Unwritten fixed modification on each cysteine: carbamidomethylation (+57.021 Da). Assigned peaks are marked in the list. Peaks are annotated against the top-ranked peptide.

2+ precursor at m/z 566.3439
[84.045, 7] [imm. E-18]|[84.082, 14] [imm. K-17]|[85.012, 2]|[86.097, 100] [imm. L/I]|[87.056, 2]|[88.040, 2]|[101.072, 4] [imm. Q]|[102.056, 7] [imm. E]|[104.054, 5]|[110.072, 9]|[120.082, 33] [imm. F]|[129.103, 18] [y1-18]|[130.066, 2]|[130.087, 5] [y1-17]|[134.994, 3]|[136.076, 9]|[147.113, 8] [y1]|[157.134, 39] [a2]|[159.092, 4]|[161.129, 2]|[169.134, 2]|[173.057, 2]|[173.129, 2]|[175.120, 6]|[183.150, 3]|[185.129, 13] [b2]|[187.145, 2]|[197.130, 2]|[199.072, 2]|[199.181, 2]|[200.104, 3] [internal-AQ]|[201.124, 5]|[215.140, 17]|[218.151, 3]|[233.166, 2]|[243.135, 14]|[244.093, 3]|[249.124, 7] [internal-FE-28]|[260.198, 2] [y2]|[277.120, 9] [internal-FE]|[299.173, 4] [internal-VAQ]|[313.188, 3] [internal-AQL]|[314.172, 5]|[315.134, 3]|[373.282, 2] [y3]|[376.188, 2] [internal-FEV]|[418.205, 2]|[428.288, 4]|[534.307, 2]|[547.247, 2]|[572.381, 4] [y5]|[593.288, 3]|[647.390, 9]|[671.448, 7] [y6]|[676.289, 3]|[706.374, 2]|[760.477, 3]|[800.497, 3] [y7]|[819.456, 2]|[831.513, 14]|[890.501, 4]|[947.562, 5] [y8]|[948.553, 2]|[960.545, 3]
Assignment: AIFEVAQLLK
Certainty: confident
Competing matches: none found
PTMs: none; Chemical formula: C54H90N12O14; Theoretical neutral mass: 1130.6699 Da; Cleavages seen: 7 of 9; Precursor neutral mass: 1130.673 Da; Order taken from the database: A1-I2, A6-Q7

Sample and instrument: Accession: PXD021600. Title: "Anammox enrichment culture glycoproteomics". Organisms in this study: Candidatus Kuenenia stuttgartensis and Candidatus Brocadia sapporoensis. Sample details: material: enrichment culture biomass. enzyme=trypsin. Peptides were fragmented with HCD and the spectra were recorded on Q Exactive.